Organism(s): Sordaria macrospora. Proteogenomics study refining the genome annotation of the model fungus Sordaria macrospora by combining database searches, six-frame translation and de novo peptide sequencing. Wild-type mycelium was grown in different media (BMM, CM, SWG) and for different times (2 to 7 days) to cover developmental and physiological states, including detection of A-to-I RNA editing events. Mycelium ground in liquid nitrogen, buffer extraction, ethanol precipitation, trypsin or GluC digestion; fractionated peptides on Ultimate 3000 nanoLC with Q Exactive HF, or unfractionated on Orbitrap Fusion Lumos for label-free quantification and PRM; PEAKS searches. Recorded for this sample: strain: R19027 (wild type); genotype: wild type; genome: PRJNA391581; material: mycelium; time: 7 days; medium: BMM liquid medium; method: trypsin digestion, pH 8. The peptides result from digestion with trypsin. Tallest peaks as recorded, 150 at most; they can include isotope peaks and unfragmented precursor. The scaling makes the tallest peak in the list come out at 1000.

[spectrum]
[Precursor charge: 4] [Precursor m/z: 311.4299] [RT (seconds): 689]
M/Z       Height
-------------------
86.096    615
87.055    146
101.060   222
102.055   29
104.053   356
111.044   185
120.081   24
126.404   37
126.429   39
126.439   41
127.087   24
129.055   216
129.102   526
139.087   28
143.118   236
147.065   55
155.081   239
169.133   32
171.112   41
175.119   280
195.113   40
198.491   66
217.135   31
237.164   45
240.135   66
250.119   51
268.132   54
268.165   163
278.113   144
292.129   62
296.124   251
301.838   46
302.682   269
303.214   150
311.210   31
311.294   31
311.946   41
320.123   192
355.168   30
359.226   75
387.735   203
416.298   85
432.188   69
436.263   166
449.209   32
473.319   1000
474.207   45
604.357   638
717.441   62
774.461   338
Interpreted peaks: {"175.119": "y1 +R", "303.214": "y2 +K", "416.298": "y3 +L", "473.319": "y4 +G", "237.164": "y4²⁺", "604.357": "y5 +M", "302.682": "y5²⁺", "717.441": "y6 +L", "359.226": "y6²⁺", "774.461": "y7 +G", "387.735": "y7²⁺", "436.263": "y8²⁺ +P", "355.168": "b3-NH3", "87.055": "a1", "127.087": "int. PG-CO", "143.118": "int. GL-CO", "155.081": "int. PG", "171.112": "int. GL", "268.165": "int. PGL", "86.096": "L/I immonium", "102.055": "E immonium", "104.053": "M immonium"}
Assignment: NEKPGLMGLKR
Confidence: 99%
PTMs: none; Chemical formula: C53H95N17O15S; Error: -0.7 ppm; Explained intensity: 66%; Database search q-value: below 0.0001; Source protein: Glutathione peroxidase (SMACR_06594, A0A8S8ZXK0); Position in protein: 175-185